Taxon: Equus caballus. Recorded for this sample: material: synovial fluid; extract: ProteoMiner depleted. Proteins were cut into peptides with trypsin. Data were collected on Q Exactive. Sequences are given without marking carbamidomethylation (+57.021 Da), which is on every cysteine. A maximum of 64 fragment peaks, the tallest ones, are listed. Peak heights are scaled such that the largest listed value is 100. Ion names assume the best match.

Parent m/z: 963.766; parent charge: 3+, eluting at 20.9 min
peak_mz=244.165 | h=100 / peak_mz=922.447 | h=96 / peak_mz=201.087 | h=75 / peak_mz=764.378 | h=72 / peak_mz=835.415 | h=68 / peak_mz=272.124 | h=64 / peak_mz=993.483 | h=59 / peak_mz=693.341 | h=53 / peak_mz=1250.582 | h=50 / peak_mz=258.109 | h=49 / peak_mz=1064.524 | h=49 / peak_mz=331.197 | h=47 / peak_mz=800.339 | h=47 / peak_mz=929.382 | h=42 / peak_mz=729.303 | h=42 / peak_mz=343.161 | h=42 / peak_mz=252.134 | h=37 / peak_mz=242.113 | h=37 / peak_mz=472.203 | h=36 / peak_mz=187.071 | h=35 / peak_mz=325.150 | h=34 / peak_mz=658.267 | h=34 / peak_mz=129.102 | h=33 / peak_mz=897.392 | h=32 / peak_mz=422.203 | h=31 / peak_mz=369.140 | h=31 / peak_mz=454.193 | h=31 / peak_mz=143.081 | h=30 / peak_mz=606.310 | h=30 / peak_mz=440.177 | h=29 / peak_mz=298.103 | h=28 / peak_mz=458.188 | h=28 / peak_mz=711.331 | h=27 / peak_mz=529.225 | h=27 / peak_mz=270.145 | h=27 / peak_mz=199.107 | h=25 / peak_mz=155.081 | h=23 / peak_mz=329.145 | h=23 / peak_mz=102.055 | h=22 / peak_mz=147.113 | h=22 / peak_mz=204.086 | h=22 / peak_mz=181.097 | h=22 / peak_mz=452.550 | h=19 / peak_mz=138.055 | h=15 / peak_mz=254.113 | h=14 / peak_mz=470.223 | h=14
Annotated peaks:
147.113: y1 +K
244.165: y2 +P
331.197: y3 +S
606.310: y6 +STS
693.341: y7 +S
764.378: y8 +A
835.415: y9 +A
922.447: y10 +S
993.483: y11 +A
1064.524: y12 +A
1250.582: y14 +GE
201.087: b2 +EA
272.124: b3 +A
343.161: b4 +A
472.203: b5 +E
529.225: b6 +G
658.267: b7 +E
729.303: b8 +A
800.339: b9 +A
929.382: b10 +E
129.102: y1-18
254.113: b3-18
325.150: b4-18
454.193: b5-18
102.055: a1
143.081: int AA
155.081: int PG
181.097: int PT-18
187.071: int EG
199.107: int PT
242.113: int PGS
252.134: int PTA-18
258.109: int AEG
270.145: int PTA
329.145: int AAEG
470.223: int PTAAE
Rank 1: EAAAEGEAAEPGSPTAAEGEAASAASSTSSPK (firm, 99%)
Modifications: none
Elemental formula: C116H185N33O53
Matched intensity: 85%
Bonds covered: 20 of 31
Observed mass: 2888.276 Da
Order not shown by the fragments: E1-A2, P11-E18, G19-E20, S27-S29